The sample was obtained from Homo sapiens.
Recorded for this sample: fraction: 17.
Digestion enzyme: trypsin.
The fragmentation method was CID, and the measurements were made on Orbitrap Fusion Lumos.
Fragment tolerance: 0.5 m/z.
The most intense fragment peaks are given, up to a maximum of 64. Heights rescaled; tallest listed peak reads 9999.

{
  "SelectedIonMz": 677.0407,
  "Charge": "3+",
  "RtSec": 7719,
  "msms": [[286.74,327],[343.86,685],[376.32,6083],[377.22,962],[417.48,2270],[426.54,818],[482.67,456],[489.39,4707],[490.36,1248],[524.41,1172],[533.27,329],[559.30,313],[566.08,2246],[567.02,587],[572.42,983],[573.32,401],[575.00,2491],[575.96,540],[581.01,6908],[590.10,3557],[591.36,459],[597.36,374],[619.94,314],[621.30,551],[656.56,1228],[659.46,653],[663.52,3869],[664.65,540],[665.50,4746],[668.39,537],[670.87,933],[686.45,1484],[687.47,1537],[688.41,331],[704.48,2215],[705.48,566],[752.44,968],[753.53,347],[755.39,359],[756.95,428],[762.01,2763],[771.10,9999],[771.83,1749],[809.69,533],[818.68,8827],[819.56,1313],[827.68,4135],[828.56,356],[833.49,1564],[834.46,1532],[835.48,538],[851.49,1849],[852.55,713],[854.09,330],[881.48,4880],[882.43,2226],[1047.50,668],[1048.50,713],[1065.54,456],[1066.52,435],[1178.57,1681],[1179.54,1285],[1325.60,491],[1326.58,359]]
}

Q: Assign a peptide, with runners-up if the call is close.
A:
1. [TMT6plex]-DYIMEPSIFNTLK[TMT6plex] [very strong]

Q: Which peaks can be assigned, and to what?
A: b11^2 (771.10); b12-H2O^2 (818.68); b8-H2O^2 (581.01); y1 (376.32); b5 (881.48); y2 (489.39); b12^2 (827.68); b9^2 (663.52); b8^2 (590.10); y8^2 (575.00); y8-H2O^2 (566.08); b5 iso1 (882.43); y4 (704.48); y5 (851.49); b8 (1178.57); y5-H2O (833.49); y4-NH3 (687.47); y4-H2O (686.45); b8 iso1 (1179.54); y2 iso1 (490.36); b7-H2O^2 (524.41); y3-H2O (572.42); b4 (752.44); y1 iso1 (377.22); y5^2 (426.54); y5 iso1 (852.55); b7-H2O (1047.50); y4 iso1 (705.48); b3 (621.30); b9 (1325.60); b7 (1065.54); y3-H2O iso1 (573.32); b9 iso1 (1326.58); b4 iso1 (753.53); y4-NH3 iso1 (688.41); b7^2 (533.27)

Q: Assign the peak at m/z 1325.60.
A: Peak at m/z 1325.60, assigned b9: the first 9 residues (DYIMEPSIF), charge 1+.